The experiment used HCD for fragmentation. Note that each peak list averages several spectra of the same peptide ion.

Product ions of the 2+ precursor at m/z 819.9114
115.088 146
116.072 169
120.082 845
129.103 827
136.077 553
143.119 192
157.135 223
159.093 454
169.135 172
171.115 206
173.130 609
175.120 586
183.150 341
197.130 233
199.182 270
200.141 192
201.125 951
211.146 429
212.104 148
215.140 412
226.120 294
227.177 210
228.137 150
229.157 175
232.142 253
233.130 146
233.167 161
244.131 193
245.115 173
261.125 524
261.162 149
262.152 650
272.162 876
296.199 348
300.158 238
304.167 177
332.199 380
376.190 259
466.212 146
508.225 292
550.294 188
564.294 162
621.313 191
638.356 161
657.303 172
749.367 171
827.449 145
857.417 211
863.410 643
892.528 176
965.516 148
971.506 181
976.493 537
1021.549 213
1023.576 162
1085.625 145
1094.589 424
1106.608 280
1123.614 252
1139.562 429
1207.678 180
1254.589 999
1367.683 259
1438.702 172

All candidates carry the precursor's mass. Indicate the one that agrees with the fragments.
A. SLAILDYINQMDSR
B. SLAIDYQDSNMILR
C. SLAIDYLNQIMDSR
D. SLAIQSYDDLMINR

C. The b and y ion matches total 9 for A, 8 for B, 13 for C and 6 for D.

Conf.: 0.99
Peak annotations:
mz,ion
175.120,y1
262.152,y2
508.225,y4
621.313,y5
749.367,y6
863.410,y7
976.493,y8
1139.562,y9
1254.589,y10
1367.683,y11
1438.702,y12
201.125,b2
272.162,b3
173.130,a2
200.141,internal-LN-CO
228.137,internal-LN
300.158,internal-AID
136.077,imm Y